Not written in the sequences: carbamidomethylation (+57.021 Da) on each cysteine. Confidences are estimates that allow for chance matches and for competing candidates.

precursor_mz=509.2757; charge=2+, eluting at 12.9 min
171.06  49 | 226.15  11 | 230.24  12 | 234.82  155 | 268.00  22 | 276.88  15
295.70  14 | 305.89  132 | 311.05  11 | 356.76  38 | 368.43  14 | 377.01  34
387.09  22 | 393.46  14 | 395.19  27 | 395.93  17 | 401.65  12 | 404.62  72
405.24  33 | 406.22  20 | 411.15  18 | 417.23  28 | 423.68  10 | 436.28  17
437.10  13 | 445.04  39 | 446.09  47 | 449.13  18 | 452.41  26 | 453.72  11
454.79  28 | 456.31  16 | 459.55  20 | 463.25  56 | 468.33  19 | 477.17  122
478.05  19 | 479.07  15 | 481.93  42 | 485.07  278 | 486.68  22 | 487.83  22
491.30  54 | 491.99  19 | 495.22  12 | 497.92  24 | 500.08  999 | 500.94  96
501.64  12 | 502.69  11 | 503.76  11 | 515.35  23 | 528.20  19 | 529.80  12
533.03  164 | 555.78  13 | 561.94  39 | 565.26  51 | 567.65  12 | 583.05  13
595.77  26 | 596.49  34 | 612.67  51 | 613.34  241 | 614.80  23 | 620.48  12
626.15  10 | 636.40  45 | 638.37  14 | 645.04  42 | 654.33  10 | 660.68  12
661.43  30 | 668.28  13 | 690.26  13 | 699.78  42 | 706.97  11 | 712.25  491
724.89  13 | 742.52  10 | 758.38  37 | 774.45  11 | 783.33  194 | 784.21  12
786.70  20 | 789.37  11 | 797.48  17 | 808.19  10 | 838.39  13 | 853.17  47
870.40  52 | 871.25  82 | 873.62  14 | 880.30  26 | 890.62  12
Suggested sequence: M(+15.99)SAVQPQIK [0.99]
Modified residues: oxidation on M1
Calculated monoisotopic mass: 1016.5325 Da
Intensity explained: 58%
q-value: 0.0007
From protein: Membrane protein insertase YidC (yidC, A0A2T5IIH7)
Location: 88-96
Marked peaks: 234.82 b(2), 305.89 b(3), 377.01 a(4), 387.09 b(4)-H2O, 485.07 y(4), 500.08 precursor-H2O²⁺, 533.03 b(5), 613.34 y(5), 712.25 y(6), 783.33 y(7), 784.21 y(7) M+1, 870.40 y(8), 871.25 b(8)

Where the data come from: Sample: Trichococcus patagoniensis. Conditions of this sample: strain: DSM 18806T; material: cells; treatment: growth at 0 °C; extract: French press lysate, in-gel tryptic digest; fraction: gel slice d. Protease: trypsin. The measurements used LTQ Orbitrap as the mass spectrometer and CID for fragmentation. Fragment m/z values are accurate only to about 0.5.